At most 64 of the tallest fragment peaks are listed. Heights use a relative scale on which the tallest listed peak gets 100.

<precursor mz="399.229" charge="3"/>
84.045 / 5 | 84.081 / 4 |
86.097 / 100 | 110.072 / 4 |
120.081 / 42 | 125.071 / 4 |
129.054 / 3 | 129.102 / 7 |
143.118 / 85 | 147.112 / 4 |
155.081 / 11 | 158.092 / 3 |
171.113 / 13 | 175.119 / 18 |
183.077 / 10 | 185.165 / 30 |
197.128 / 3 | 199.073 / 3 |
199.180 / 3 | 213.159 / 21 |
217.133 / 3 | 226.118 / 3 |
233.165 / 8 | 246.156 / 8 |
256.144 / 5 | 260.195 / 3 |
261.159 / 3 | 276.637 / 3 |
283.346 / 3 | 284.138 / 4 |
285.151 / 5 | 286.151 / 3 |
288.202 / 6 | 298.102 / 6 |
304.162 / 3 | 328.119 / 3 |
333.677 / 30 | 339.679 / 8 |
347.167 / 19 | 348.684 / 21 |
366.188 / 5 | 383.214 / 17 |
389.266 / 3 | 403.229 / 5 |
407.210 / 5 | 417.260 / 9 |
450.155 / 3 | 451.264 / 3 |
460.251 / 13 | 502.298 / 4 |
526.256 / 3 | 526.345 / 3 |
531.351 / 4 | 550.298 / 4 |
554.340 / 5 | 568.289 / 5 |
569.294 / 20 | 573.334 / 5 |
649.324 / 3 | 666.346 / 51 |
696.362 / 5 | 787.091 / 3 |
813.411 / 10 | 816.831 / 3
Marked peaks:
mz,ion
86.097,immonium L/I
110.072,immonium H
120.081,immonium F
143.118,a2
158.092,y1-NH3
171.113,b2
175.119,y1
185.165,int IV-CO
213.159,int IV
233.165,int LF-CO
246.156,y2
256.144,int PW-CO
261.159,int LF
276.637,y4-NH3++
284.138,int PW
285.151,y4++
333.677,y5++
366.188,y3-NH3
383.214,y3
407.210,y6++
569.294,y4
649.324,y5-NH3
666.346,y5
813.411,y6
What it could be:
1) GIVLFPWHAR, probability 99%
Modifications: none | Chemical formula: C59H86N16O11 | Taxon: Dicentrarchus labrax | Residues the ladder does not order: G1-I2, V3-L4

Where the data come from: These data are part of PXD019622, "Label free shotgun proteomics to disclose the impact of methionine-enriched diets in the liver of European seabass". Species sampled: Dicentrarchus labrax. Experimental condition: material: liver; time: 85 days of feeding. Proteolysis was carried out with trypsin. The spectra were recorded on Q Exactive.